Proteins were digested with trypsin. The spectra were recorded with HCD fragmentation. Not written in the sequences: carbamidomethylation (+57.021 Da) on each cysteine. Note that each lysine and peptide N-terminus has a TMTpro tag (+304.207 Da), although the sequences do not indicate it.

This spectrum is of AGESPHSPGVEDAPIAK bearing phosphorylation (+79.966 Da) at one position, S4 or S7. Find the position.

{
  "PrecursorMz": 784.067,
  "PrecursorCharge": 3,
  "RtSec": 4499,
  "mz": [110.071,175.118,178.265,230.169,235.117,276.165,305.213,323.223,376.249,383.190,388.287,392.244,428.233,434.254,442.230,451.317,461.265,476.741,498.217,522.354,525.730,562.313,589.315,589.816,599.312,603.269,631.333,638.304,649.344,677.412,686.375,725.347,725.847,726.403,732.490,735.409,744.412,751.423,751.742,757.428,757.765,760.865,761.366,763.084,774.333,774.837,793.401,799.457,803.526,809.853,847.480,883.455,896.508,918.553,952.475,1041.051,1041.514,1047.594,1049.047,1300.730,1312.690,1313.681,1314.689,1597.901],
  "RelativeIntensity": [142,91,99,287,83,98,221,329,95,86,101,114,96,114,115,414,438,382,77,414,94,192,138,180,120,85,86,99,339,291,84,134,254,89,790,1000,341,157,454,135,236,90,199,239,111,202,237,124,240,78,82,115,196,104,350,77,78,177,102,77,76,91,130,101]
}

Ion(s) b6++ at 442.230, b4 at 649.344 and b6 at 883.455: match for S7, no match for S4. The modification lies on S7, hence AGESPHS[+79.9663]PGVEDAPIAK.

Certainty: very strong
Interpreted peaks: [(732.490, "y4"), (451.317, "y1"), (522.354, "y2"), (476.741, "b7-H3PO4++"), (952.475, "b7-H3PO4"), (649.344, "b4"), (803.526, "y5"), (305.213, "tag ion"), (774.837, "b12++ isotope"), (562.313, "b3"), (1047.594, "y7"), (110.071, "imm H"), (725.347, "b12-H3PO4++"), (883.455, "b6"), (442.230, "b6++"), (774.333, "b12++"), (918.553, "y6"), (376.249, "b1"), (525.730, "b7++"), (760.865, "b13-H3PO4++"), (631.333, "b4-H2O"), (383.190, "internal-PGVE"), (235.117, "internal-PH"), (809.853, "b13++"), (498.217, "internal-PGVED"), (1300.730, "y10")]